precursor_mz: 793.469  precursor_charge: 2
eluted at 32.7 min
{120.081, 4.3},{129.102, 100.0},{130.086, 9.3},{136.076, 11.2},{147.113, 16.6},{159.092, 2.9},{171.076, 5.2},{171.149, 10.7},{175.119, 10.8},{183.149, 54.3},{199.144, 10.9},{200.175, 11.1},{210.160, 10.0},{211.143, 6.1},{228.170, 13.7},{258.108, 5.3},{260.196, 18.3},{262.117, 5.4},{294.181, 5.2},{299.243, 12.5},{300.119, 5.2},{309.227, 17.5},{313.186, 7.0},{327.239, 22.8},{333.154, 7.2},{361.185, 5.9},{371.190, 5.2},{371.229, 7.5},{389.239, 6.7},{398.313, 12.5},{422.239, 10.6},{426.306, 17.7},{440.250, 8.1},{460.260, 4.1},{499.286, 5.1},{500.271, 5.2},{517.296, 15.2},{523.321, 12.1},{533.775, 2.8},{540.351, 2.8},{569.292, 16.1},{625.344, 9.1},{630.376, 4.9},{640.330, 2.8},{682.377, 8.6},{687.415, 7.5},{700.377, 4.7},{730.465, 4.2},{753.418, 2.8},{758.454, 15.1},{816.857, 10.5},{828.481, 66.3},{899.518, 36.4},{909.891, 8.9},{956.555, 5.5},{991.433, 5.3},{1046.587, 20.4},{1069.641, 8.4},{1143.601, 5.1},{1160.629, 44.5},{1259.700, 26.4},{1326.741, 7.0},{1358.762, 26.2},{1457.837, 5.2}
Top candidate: KVVVNFAPTIQEIK (99%)
Elemental formula: C74H124N18O20
Calculated mass: 1584.9239 Da
Intensity explained: 81%
Cleavages seen: 12 of 13
Taxon: Homo sapiens
Measured neutral mass: 1584.923 Da
Interpreted peaks: 120.081 = imm. F, 129.102 = y1-H2O, 130.086 = y1-NH3, 147.113 = y1, 171.149 = int(VV-CO), 199.144 = int(VV), 200.175 = a2, 210.160 = b2-H2O, 211.143 = b2-NH3, 228.170 = b2, 258.108 = int(QE), 260.196 = y2, 262.117 = int(NF), 299.243 = a3, 309.227 = b3-H2O, 313.186 = int(VVN), 327.239 = b3, 333.154 = int(NFA), 361.185 = int(VNF), 371.190 = int(IQE), 371.229 = y3-H2O, 389.239 = y3, 398.313 = a4, 426.306 = b4, 440.250 = int(PTIQ), 499.286 = y4-H2O, 500.271 = y4-NH3, 517.296 = y4, 523.321 = b5-NH3, 540.351 = b5, 569.292 = int(PTIQE), 630.376 = y5, 682.377 = int(PTIQEI), 687.415 = b6, 758.454 = b7, 828.481 = y7, 899.518 = y8, 956.555 = b9, 1046.587 = y9, 1069.641 = b10, 1143.601 = y10-NH3, 1160.629 = y10, 1259.700 = y11, 1326.741 = b12, 1358.762 = y12, 1457.837 = y13

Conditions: The sample was obtained from Homo sapiens. The sample: material: urine; clinical group: healthy; extract: protein fraction (ultrafiltration retentate, digested); fraction: fraction 6; method: LC-MS/MS, Q Exactive. MS2 fragmentation method: HCD.